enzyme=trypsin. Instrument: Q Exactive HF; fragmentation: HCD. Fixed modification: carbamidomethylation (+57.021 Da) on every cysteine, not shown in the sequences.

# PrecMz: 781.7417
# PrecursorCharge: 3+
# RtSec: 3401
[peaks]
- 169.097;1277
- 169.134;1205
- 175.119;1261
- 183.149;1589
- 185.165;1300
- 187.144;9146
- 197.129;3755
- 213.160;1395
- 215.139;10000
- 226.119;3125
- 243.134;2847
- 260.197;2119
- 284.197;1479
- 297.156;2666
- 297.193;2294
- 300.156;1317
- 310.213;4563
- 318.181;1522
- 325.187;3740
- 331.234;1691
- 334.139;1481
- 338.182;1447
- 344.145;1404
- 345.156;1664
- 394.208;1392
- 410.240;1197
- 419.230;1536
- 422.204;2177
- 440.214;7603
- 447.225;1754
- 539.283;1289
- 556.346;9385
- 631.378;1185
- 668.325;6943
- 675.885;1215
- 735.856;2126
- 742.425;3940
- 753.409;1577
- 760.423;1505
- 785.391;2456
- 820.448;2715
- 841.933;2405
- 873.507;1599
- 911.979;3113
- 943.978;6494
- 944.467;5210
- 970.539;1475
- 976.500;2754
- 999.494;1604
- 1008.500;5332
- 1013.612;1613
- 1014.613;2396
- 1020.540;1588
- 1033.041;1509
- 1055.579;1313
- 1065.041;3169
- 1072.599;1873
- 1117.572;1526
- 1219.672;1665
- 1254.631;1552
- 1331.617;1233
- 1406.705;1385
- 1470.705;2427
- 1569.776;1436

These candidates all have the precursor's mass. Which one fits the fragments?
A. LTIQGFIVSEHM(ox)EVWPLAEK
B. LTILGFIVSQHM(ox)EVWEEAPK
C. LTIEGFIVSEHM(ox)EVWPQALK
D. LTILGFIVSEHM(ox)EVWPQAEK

Choose C, LTIEGFIVSEHM(ox)EVWPQALK.

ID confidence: high
Annotation: 260.197 = y2 +LK, 331.234 = y3 +A, 556.346 = y5 +PQ, 742.425 = y6 +W, 970.539 = y8 +EV, 1117.572 = y9 +M(ox), 1254.631 = y10 +H, 1470.705 = y12 +SE, 735.856 = y12^2+, 1569.776 = y13 +V, 785.391 = y13^2+, 841.933 = y14^2+ +I, 943.978 = y16^2+ +GF, 1008.500 = y17^2+ +E, 1065.041 = y18^2+ +I, 215.139 = b2 +LT, 873.507 = b8, 1406.705 = y12-64, 911.979 = y16-64^2+, 976.500 = y17-64^2+, 999.494 = y17-18^2+, 1033.041 = y18-64^2+, 197.129 = b2-18, 310.213 = b3-18, 187.144 = a2, 185.165 = IV-28 internal, 213.160 = IV internal, 226.119 = PQ internal, 243.134 = IE internal, 297.156 = PQA internal, 300.156 = IEG internal, 318.181 = GFI internal, 334.139 = EGF internal, 410.240 = PQAL internal, 447.225 = IEGF internal